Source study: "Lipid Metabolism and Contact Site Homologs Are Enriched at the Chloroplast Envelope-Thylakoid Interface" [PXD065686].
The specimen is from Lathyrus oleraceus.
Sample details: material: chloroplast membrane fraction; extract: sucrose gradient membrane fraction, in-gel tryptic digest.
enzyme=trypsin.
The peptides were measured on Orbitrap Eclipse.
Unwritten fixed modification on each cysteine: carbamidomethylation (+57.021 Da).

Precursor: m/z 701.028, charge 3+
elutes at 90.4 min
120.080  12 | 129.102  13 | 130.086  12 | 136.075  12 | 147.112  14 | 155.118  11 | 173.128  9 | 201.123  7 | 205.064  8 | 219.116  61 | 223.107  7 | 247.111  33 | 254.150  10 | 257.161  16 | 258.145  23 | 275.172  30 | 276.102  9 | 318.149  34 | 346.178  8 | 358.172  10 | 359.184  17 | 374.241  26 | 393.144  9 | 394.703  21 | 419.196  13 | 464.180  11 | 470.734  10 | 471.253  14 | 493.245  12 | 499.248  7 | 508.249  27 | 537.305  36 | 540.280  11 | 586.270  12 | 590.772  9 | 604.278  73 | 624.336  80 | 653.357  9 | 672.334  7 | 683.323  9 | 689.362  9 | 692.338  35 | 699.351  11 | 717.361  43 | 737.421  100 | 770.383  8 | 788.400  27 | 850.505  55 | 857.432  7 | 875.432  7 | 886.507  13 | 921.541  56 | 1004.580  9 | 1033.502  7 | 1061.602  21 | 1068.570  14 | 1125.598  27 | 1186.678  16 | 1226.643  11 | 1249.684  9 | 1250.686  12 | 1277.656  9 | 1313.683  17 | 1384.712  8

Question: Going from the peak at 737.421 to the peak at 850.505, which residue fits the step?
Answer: A difference of 113.084 is observed; it matches leucine or isoleucine (L/I), residue mass 113.084.

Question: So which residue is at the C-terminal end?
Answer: Lysine (K).

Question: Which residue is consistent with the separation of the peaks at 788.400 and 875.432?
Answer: It works out to 87.032, which fits serine (S) (residue mass 87.032).

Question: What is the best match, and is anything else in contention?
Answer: M[Oxidation]VATGQIASTGM[Oxidation]ALLSYVQK
Certainty: 99%

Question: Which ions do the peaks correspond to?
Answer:
y1-H2O: 129.10
y1-NH3: 130.09
Imm-Y: 136.08
y1: 147.11
int. LS-CO: 173.13
int. LS: 201.12
int. GM[Oxidation]: 205.06
a2: 219.12
b2: 247.11
b3-CH4SO: 254.15
y2-H2O: 257.16
y2-NH3: 258.15
y2: 275.17
int. GM[Oxidation]A: 276.10
b3: 318.15
int. ATGQ: 358.17
y3: 374.24
int. STGM[Oxidation]: 393.14
b4: 419.20
y4: 537.31
b6-CH4SO: 540.28
b6-H2O: 586.27
b6: 604.28
y5: 624.34
a7: 689.36
b7-H2O: 699.35
b7: 717.36
y6: 737.42
b8-H2O: 770.38
b8: 788.40
y7: 850.51
b9: 875.43
y8: 921.54
y9-CH4SO: 1004.58
b11: 1033.50
y10-CH4SO: 1061.60
y9: 1068.57
y10: 1125.60
y11: 1226.64
y12-CH4SO: 1249.68
y12-CH4SO iso1: 1250.69
y12: 1313.68
y13: 1384.71

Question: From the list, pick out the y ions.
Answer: y1, y2, y3, y4, y5, y6, y7, y8, y9, y10, y11, y12 and y13.

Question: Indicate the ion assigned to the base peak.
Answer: It is y6 at m/z 737.421: the last 6 residues (LSYVQK), charge 1+.